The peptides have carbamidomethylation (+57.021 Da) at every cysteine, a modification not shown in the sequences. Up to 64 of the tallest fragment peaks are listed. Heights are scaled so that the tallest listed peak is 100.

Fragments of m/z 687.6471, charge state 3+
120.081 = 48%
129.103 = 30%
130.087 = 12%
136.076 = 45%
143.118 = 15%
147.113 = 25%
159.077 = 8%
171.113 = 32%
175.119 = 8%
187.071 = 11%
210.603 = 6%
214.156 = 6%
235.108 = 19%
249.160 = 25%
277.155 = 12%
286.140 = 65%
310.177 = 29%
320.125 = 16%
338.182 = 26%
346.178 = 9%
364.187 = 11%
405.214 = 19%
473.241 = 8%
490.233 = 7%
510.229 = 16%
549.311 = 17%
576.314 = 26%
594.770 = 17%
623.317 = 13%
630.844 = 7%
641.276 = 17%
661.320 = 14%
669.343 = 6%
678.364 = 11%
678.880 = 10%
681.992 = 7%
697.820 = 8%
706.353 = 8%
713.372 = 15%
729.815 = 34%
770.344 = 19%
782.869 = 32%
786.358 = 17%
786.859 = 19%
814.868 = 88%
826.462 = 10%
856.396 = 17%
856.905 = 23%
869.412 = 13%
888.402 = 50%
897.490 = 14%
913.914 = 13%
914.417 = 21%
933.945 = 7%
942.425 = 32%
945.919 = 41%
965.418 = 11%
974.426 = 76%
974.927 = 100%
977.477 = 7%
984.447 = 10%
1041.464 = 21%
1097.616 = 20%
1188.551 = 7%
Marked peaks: {"immonium F": 120.081, "y1-H2O": 129.103, "y1-NH3": 130.087, "immonium Y": 136.076, "a2": 143.118, "y1": 147.113, "b2": 171.113, "b3": 286.140, "y2": 310.177, "int GDF": 320.125, "int FGLS": 405.214, "y3": 473.241, "b5": 490.233, "y5": 661.320, "y11-CH4SO++": 697.820, "y11++": 729.815, "y13-CH4SO++": 782.869, "y12++": 786.358, "y12++ iso1": 786.859, "y13++": 814.868, "y14++": 888.402, "y15-CH4SO++": 913.914, "y15-CH4SO++ iso1": 914.417, "y16-CH4SO++": 942.425, "y15++": 945.919, "y16-H2O++": 965.418, "y16++": 974.426, "y16++ iso1": 974.927}
Top candidate: LGDFGLSRYM[Oxidation]EDSTYYK
ID confidence: confident, 99%
Molecular formula: C92H133N21O31S
Monoisotopic mass: 2059.9197 Da
Cleavages seen: 10 of 16
From protein: Focal adhesion kinase 1 (PTK2, Q05397)
Position in protein: 562-578
Species: Homo sapiens
Measured neutral mass: 2059.919 Da
Residues the ladder does not order: S7-D12, S13-T14
Probably mixed in: GEFGDVM[Oxidation]LGDYR (2+, m/z 687.80): y1 175.119, b2 187.071, y2 338.182, y4 510.229, y5 623.317, y8 984.447, y9 1041.464

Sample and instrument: The sample material stems from Homo sapiens. The sample: material: cultured breast cancer cells. Protein digestion was performed with trypsin. Precursors were fragmented using HCD.